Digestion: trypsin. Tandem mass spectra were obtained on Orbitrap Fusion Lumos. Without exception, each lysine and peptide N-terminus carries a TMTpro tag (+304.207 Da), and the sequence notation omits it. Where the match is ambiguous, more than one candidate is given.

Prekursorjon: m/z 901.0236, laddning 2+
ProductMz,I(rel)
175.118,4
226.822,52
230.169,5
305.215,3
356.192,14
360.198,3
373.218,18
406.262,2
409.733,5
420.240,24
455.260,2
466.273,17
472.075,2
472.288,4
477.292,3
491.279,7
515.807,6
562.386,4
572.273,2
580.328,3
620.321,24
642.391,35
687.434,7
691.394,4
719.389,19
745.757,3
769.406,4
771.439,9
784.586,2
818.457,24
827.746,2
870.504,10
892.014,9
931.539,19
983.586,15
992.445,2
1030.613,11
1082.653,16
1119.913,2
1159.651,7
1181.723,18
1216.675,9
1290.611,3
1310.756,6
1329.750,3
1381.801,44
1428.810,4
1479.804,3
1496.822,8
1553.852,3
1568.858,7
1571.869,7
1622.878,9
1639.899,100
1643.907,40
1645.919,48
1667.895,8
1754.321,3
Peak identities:
175.118 y1 +R
373.218 y3 +PT
472.288 y4 +V
642.391 y6 +GL
771.439 y7 +E
870.504 y8 +V
983.586 y9 +L
1082.653 y10 +V
1181.723 y11 +V
1310.756 y12 +E
1381.801 y13 +A
420.240 b1 +D
491.279 b2 +A
620.321 b3 +E
719.389 b4 +V
818.457 b5 +V
931.539 b6 +L
1030.613 b7 +V
1159.651 b8 +E
1216.675 b9 +G
1329.750 b10 +L
1428.810 b11 +V
356.192 y3-NH3
455.260 y4-NH3
691.394 a4
892.014 p-H2O²⁺
305.215 tag ion
Possible identities:
1. DAEVVLVEGLVPTR (very strong)
Molecular formula: C74[13C]7H138N18[15N]2O25
Calculated mass: 1800.0318 Da
Observed mass: 1800.033 Da